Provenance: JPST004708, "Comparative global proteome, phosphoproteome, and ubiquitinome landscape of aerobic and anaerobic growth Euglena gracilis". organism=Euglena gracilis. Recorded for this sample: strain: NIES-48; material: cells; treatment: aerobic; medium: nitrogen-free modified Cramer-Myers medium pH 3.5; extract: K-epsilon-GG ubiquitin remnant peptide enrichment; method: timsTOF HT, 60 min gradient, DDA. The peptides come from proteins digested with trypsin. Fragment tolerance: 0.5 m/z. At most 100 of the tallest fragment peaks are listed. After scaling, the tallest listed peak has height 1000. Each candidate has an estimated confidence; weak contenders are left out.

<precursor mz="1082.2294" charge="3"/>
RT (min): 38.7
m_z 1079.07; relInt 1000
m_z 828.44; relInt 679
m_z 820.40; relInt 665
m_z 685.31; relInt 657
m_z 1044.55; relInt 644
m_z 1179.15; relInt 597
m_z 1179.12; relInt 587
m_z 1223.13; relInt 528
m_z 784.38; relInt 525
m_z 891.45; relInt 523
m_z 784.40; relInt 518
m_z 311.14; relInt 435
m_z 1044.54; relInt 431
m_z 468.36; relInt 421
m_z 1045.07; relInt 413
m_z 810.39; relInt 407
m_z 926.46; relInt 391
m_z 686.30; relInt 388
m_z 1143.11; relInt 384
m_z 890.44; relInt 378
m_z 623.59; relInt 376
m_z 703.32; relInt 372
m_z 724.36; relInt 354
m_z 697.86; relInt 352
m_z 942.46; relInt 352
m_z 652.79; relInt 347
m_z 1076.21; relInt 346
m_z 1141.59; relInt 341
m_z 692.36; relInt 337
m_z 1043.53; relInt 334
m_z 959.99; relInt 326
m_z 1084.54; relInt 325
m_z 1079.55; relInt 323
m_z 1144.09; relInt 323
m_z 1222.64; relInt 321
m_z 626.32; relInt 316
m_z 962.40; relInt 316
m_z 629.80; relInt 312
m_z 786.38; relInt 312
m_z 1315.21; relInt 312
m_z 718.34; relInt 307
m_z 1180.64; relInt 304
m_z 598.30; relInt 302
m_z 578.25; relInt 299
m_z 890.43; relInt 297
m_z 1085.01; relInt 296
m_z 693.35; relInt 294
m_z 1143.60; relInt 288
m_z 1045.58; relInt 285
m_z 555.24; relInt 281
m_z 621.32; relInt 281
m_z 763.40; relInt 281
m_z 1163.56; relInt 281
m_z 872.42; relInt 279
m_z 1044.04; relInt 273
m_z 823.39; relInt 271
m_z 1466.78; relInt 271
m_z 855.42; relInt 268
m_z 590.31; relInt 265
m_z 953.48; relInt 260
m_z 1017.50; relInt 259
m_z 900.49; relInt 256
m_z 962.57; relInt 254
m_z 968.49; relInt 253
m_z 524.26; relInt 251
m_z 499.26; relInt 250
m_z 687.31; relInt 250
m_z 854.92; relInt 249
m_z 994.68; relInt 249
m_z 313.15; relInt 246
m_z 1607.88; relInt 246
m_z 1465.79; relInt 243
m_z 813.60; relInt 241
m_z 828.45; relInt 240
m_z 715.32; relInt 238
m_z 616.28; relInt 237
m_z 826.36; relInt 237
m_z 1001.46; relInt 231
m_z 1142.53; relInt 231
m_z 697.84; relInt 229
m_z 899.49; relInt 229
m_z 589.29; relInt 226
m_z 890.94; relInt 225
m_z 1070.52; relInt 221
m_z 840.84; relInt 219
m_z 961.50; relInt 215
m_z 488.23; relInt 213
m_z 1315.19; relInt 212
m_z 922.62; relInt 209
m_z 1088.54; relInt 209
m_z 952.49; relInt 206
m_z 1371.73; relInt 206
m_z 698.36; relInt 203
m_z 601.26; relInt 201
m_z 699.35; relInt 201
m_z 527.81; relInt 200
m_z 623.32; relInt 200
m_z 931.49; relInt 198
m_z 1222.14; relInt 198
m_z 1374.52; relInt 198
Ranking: {"NLGSMLSVSAGAAPAPAAAAAAPAAGGAAAPAAEAK[GG]K": "90%"}
Modified residues: a diglycine remnant of ubiquitin on K36 | Elemental formula: C138H230N42O46S | Error: -0.2 ppm | Intensity explained: 33% | Cleavages seen: 18 of 36 | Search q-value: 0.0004 | Order not fixed by the main ion series: L2-M5, P14-A15, P16-A19, P23-A29, P31-A33, E34-K37
Assignments: 589.29 [y4] | 616.28 [b6] | 697.84 [y15++] | 703.32 [b7] | 784.38 [b18++ or b8-H2O] | 786.38 [y28+++] | 828.44 [y7] | 855.42 [b20++] | 872.42 [b9-NH3] | 890.44 [b21++] | 899.49 [y8] | 926.46 [b22++] | 952.49 [y9-H2O] | 953.48 [y9-NH3] | 959.99 [y22++] | 1017.50 [b11] | 1043.53 [y24++] | 1044.55 [y36+++] | 1076.21 [precursor-H2O+++] | 1079.07 [y25++] | 1088.54 [b12] | 1141.59 [b13-H2O] | 1142.53 [b13-H2O 13C] | 1143.11 [y27++] | 1179.12 [y28++] | 1222.14 [y29++] | 1315.21 [y31++] | 1371.73 [y32++] | 1465.79 [y16] | 1466.78 [y16 13C] | 1607.88 [y18]